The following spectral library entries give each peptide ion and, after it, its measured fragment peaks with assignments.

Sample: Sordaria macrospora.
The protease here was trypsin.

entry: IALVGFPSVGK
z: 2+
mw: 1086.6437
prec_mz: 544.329
mz_values: [691.377, 86.097, 185.128, 487.287, 790.445, 298.212, 157.133, 185.165, 903.529, 634.354, 204.134, 253.191, 213.159, 974.565, 303.202, 469.277, 470.237, 369.285, 266.151, 120.081, 359.191, 284.160, 185.093, 284.197, 270.181, 587.321, 167.082, 341.180, 390.232, 196.977, 488.264, 397.282, 569.306, 559.317, 304.166, 129.102, 301.787, 442.245, 341.222, 389.258, 372.221, 417.250, 422.238, 147.113, 126.500]
intensity_values: [1000, 989, 961, 691, 476, 416, 371, 307, 216, 128, 113, 108, 106, 104, 101, 85, 81, 73, 65, 61, 40, 39, 37, 36, 30, 28, 28, 27, 25, 23, 22, 20, 19, 18, 17, 16, 15, 15, 14, 14, 12, 11, 11, 10, 10]
annotation: ["y7", "imm(L/I)", "b2", "y5", "y8", "b3", "a2", "internal-LV-28", "y9", "y6", "y2", null, "internal-LV", "y10", "y3", "y5-18", null, "a4", "internal-PSV-18", "imm(F)", null, "internal-PSV", "internal-PS", "internal-ALV", "internal-LVG", null, "internal-PS-18", "internal-PSVG", "y4", null, null, "b4", null, null, "internal-VGF", "y1-18", null, null, null, null, "y4-18", "internal-LVGF", null, "y1", null]
ID confidence: secure

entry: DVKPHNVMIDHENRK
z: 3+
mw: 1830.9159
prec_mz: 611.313
mz_values: [129.102, 745.871, 683.357, 235.119, 187.108, 745.366, 1472.722, 798.385, 1255.616, 1042.514, 911.472, 697.347, 546.301, 417.256, 540.284, 628.812, 1403.662, 555.262, 691.354, 1141.583, 448.232, 497.585, 166.061, 349.163, 681.823, 807.379, 762.427, 696.845, 1814.928, 215.103, 573.306, 396.216, 809.913, 579.271, 1128.523, 1375.670, 628.314, 207.125, 681.322, 1149.563, 1239.583, 670.298, 252.110, 395.715, 346.680, 577.309, 228.171, 226.155, 333.167, 379.172, 935.465, 692.346, 1264.589, 710.331, 707.372, 186.124, 921.463, 672.810, 922.453, 465.230, 351.177, 289.163, 1238.600, 342.684]
intensity_values: [1000, 463, 437, 265, 237, 184, 171, 157, 147, 137, 113, 109, 81, 74, 71, 71, 66, 65, 64, 64, 62, 61, 57, 57, 55, 54, 47, 45, 45, 44, 44, 42, 38, 36, 34, 32, 31, 31, 29, 29, 28, 26, 25, 24, 23, 23, 23, 23, 21, 20, 20, 20, 20, 19, 18, 17, 17, 16, 16, 16, 16, 15, 15, 14]
annotation: ["y1-18", null, "y5", "internal-PH", "a2", "y12^2", "y12-17", "y6", "y10", "y8", "y7", null, "y4", "y3", null, null, null, null, "b6", "y9", "internal-PHNV", null, null, "internal-PHN", null, null, null, "y11^2", null, "b2", null, null, null, "internal-PHNVM", null, "y11-17", "y10^2", "internal-PH-28", null, "b10", null, null, "internal-HN", "b7^2", null, "b5", "internal-VK", "internal-KP", null, null, null, null, null, null, null, null, "b8", null, null, null, "internal-HNV", "b5^2", "y10-17", null]
ID confidence: secure